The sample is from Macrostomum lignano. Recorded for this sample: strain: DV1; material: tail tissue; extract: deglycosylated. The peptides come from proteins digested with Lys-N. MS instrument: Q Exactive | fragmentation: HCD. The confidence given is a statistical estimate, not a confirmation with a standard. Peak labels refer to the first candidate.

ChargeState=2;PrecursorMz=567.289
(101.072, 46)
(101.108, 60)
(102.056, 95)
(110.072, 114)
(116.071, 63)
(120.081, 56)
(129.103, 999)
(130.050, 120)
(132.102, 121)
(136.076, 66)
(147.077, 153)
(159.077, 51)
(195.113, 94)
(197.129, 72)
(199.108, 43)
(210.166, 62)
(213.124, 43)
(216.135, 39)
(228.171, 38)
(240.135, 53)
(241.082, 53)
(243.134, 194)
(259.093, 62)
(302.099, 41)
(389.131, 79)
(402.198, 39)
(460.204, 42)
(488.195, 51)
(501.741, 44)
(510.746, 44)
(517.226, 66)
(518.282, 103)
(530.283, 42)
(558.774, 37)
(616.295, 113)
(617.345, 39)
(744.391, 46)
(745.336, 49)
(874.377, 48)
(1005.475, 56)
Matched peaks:
  132.102 y1
  518.282 y4
  617.345 y5
  1005.475 y9
  216.135 b2
  402.198 b4
  517.226 b5
  616.295 b6
  744.391 b7
  501.741 b9²⁺
  243.134 y2-H2O
  199.108 b2-NH3
  101.108 a1
  558.774 p-NH3²⁺
  302.099 internal-ADD
  389.131 internal-SADD
  102.056 imm E
Peptide: KSADDVKEEL
Probability correct: 99%
Mods: none
Formula: C47H80N12O20
Share of listed intensity explained: 33%
Backbone bonds with an ion: 7 of 9
Measured neutral mass: 1132.563 Da
Residues whose order the peaks leave open: A3-D4